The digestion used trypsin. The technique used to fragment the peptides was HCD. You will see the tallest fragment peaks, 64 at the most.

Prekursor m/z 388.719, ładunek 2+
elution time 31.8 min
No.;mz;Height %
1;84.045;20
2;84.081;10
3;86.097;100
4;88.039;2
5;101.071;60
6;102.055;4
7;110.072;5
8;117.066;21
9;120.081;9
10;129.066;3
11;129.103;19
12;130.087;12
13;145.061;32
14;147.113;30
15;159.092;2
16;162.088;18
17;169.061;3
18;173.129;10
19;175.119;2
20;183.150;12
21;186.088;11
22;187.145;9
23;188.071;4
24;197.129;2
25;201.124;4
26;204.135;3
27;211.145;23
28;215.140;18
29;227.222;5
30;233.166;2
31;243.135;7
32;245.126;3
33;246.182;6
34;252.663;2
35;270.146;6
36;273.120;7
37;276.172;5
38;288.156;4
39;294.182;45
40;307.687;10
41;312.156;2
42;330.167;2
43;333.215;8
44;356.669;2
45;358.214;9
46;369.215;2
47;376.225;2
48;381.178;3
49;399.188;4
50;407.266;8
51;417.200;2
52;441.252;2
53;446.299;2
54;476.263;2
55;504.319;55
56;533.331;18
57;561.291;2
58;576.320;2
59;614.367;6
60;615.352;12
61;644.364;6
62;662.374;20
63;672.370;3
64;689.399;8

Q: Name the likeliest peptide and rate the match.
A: SGQPLFK
Confidence: very strong
Competing matches: none

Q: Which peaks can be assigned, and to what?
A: {"y1": 147.113, "y2": 294.182, "y3": 407.266, "y4": 504.319, "y4 2+": 252.663, "y6": 689.399, "b2": 145.061, "b3": 273.120, "y1-H2O": 129.103, "y1-NH3": 130.087, "y2-H2O": 276.172, "y5-NH3": 615.352, "y6-NH3": 672.370, "a2": 117.066, "a3": 245.126, "internal PL-CO": 183.150, "internal GQ": 186.088, "internal PL": 211.145, "internal PLF": 358.214, "imm(Q-NH3)": 84.045, "imm(K-NH3)": 84.081, "imm(L/I)": 86.097, "imm(Q)": 101.071, "imm(F)": 120.081}

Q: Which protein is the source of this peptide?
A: Uncharacterized protein isoform X1 (LOC137496708, A0AB32U3K1), residues 547 to 553.

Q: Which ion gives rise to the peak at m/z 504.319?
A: At m/z 504.319: y4, corresponding to the last 4 residues (PLFK), charge 1+.

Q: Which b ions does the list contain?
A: b2 and b3.

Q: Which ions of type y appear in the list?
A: y1, y2, y3, y4 and y6.